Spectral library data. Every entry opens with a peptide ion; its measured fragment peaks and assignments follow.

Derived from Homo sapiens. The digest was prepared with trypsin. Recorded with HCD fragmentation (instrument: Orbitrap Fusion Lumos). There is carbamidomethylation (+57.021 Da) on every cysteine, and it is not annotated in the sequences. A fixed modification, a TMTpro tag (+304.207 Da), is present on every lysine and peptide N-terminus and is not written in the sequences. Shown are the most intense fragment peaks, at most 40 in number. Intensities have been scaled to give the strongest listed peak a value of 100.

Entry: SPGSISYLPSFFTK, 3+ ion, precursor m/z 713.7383
120.081 19 imm(F)
136.076 82 imm(Y)
157.097 12 int(PS-CO)
167.081 9 int(PS-H2O)
178.404 21
178.411 18
183.112 11
185.092 10 int(PS)
223.107 9
314.150 19 int(PSF-H2O)
332.160 12 int(PSF)
350.719 6
364.717 9
392.246 48 b1+
399.227 19
408.233 33
417.238 19
424.219 8
451.233 9
451.320 48 y1+
489.764 8
515.798 15 y6++
546.321 15 b3+
552.367 75 y2+
615.342 21 b4-H2O+
633.352 63 b4+
699.436 61 y3+
718.442 6 a5+
746.436 24 b5+
815.458 100 b6-H2O+
833.468 57 b6+
846.504 26 y4+
933.536 25 y5+
968.537 16 a7+
978.521 27 b7-H2O+
996.531 54 b7+
1012.577 10 y6-H2O+
1030.588 100 y6+
1081.620 6 a8+
1109.615 40 b8+
Est. probability: 99%